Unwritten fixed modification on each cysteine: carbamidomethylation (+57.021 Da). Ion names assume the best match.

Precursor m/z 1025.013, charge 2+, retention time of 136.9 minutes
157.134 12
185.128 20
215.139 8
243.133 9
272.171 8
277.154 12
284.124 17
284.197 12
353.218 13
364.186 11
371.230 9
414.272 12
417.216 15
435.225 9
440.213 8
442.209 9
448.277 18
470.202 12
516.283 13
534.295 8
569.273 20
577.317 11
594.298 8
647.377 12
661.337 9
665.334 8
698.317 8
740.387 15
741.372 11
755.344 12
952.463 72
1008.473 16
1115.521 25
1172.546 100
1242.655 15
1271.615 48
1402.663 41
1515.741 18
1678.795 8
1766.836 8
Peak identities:
448.277,y4+
577.317,y5+ +E
740.387,y6+ +Y
952.463,y8+ +PD
1115.521,y9+ +Y
1172.546,y10+ +G
1271.615,y11+ +V
1402.663,y12+ +M
1515.741,y13+ +L
1678.795,y14+ +Y
185.128,b2+ +AL
284.197,b3+ +V
371.230,b4+ +S
534.295,b5+ +Y
647.377,b6+ +L
353.218,b4-H2O+
516.283,b5-H2O+
157.134,a2+
277.154,int. YL
364.186,int. SYL
417.216,int. VGYP
Call: ALVSYLMVGYPDYETSLK (99%)
PTMs: none; Molecular formula: C95H145N19O29S; Explained intensity: 71%; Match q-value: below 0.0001; Protein match: Tryptophan synthase alpha chain (trpA, O67502); Residues: 18-35; Precursor neutral mass: 2048.011 Da; Stretches of unproven order: A1-L2, P11-D12, T15-K18

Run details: The sample was prepared from Aquifex aeolicus. Sample conditions: strain: VF5; material: cells; medium: SME mineral medium with thiosulfate under H2/CO2; time: late exponential phase; extract: total protein extract (5% SDS), S-Trap digestion. Proteins were cut into peptides with trypsin. MS/MS on Q Exactive, fragmentation by HCD.